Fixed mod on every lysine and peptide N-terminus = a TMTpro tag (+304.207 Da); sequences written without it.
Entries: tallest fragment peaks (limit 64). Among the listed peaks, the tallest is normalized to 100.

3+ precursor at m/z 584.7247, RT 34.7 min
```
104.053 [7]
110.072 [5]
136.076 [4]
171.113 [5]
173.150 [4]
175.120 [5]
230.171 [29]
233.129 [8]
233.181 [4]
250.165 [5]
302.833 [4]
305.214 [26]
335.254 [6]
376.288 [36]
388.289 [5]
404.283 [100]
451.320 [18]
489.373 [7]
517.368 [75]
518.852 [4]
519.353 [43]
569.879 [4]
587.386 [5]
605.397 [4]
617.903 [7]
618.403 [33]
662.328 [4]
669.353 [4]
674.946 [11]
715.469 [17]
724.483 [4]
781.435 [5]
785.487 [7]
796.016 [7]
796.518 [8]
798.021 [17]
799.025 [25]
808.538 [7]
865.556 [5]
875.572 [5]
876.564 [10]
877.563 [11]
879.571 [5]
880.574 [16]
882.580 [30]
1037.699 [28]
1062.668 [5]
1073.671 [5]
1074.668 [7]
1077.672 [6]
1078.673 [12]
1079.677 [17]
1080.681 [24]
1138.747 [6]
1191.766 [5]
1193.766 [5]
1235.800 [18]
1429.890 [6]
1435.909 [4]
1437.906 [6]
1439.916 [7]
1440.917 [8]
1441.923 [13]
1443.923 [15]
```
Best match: VIPTPGKK, probability 0.98
Molecular formula: C63[13C]21H145N13[15N]6O19; Precursor mass error: +1.8 ppm; Bonds covered: 5 of 7; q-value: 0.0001; Source protein: Nucleolin (Ncl, P09405); Location: 103-110; Precursor neutral mass: 1751.152 Da; Residues whose order the peaks leave open: P5-K7
Identified fragments: 451.320 = y1 | 1037.699 = y4 | 519.353 = y4++ | 1138.747 = y5 | 569.879 = y5++ | 1235.800 = y6 | 618.403 = y6++ | 674.946 = y7++ | 404.283 = b1 | 517.368 = b2 | 715.469 = b4 | 376.288 = a1 | 489.373 = a2 | 587.386 = int(PGK) | 785.487 = int(PTPGK) | 305.214 = whole tag

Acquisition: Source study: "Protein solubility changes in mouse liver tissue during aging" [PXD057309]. This sample is of Mus musculus origin. Sample conditions: run type: fraction series; material: liver; fraction: 15. Enzymatic digestion was performed using trypsin. MS instrument: Orbitrap Exploris 480 | fragmentation: HCD.